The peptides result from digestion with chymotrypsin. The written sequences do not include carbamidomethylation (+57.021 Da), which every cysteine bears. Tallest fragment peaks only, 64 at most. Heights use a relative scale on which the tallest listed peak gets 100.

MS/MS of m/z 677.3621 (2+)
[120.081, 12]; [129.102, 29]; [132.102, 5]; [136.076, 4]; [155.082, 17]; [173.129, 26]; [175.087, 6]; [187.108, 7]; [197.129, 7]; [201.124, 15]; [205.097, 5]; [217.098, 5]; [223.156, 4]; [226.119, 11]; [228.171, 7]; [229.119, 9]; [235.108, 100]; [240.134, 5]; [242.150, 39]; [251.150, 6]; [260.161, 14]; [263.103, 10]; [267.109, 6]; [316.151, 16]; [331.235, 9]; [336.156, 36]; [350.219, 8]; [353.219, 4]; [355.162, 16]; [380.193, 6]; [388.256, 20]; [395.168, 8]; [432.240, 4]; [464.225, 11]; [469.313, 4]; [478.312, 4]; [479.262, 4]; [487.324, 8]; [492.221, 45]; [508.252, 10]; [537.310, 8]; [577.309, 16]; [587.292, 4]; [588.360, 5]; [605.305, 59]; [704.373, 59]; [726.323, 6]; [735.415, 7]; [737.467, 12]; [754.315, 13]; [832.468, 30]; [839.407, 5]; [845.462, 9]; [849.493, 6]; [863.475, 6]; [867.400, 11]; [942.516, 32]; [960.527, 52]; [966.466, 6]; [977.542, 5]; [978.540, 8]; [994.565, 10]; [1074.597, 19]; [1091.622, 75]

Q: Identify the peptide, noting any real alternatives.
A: DFPGAEHIVKQL
Match probability: 0.99

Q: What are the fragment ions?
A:
y(1) 132.102
y(2) 260.161
y(3) 388.256
y(4) 487.324
y(6) 737.467
y(9) 994.565
y(10) 1091.622
b(2) 263.103
b(7) 754.315
b(8) 867.400
b(9) 966.466
y(2)-H2O 242.150
y(4)-H2O 469.313
y(9)-NH3 977.542
y(10)-NH3 1074.597
y(10)-H2O++ 537.310
a(2) 235.108
a(7) 726.323
a(8) 839.407
int PGA 226.119
int HIV 350.219
int PGAE 355.162
int EHI 380.193
int GAEH 395.168
int HIVK 478.312
int EHIV 479.262
int PGAEH 492.221
int PGAEHI 605.305
F immonium 120.081

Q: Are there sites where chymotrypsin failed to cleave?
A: None present.

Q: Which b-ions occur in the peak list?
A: b2, b7, b8 and b9.

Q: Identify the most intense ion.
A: At m/z 235.108: a(2), corresponding to the first 2 residues (DF), charge 1+, minus CO.